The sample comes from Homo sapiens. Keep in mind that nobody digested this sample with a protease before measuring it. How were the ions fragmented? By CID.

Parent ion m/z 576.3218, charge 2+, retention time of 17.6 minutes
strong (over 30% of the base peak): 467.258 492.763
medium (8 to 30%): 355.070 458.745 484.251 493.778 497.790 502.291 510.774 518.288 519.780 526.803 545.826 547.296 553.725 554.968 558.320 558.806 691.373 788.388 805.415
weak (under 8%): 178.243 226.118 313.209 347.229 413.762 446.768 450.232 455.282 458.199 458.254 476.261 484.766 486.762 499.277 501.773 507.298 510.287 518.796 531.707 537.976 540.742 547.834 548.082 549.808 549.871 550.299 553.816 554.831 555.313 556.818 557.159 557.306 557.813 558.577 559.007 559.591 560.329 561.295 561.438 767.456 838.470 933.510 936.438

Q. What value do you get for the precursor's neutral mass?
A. 1150.629 Da. Working: subtract the proton mass 1.00728 from the m/z, then multiply by 2.

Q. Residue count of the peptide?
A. 9 residues.

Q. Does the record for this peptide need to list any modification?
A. No, there is none to report.

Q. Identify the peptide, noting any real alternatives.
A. KRQFMNKSL, 99%

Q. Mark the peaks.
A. 347.229 [y3]; 458.254 [b7-H2O++]; 458.745 [b7-NH3++]; 467.258 [b7++]; 501.773 [b8-H2O++]; 510.774 [b8++]; 560.329 [b4]; 691.373 [b5]; 788.388 [b6-NH3]; 805.415 [b6]; 933.510 [b7]

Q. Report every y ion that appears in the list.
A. y3.

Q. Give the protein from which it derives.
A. Actin-related protein 2/3 complex subunit 3 (ARPC3, O15145), residues 165 to 173.

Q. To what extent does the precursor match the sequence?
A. A theoretical m/z of 576.3213 puts the error at +0.8 ppm.

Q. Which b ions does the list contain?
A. b4, b5, b6, b7 and b8.